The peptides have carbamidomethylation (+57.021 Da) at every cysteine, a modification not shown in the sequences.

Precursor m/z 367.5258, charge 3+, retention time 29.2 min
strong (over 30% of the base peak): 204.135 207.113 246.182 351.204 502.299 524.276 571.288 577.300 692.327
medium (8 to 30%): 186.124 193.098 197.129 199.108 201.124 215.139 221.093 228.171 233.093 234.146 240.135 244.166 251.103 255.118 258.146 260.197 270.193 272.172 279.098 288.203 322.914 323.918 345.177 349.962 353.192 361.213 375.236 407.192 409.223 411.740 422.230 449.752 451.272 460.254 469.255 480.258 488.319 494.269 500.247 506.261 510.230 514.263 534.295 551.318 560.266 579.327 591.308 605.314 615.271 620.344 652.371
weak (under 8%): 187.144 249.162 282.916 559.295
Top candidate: YDGLKYDVK (0.99)
Modified residues: none; Molecular formula: C51H77N11O16; Theoretical neutral mass: 1099.5550 Da; Error: +0.5 ppm; Matched intensity: 30%; Bonds covered: 6 of 8; Protein match: Translin (TSN, Q15631); Organism: Homo sapiens; Residues the ladder does not order: G3-L4, V8-K9
Explained peaks:
228.171: y2-H2O
246.182: y2
251.103: a2
279.098: b2
361.213: y3
407.192: internal KYD
411.740: y7++
460.254: y8-H2O++
469.255: y8++
506.261: y4-H2O
524.276: y4
559.295: b5-H2O
577.300: b5
652.371: y5

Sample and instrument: The sample was obtained from Homo sapiens. Six colorectal cancer cell lines were exposed to lipopolysaccharide or left untreated to mimic perioperative bacterial product exposure. Their secretomes were split into soluble and extracellular vesicle fractions and profiled by label-free proteomics. Sample conditions: health: colorectal cancer. Digestion enzyme: trypsin. Recorded with HCD fragmentation (instrument: Q Exactive).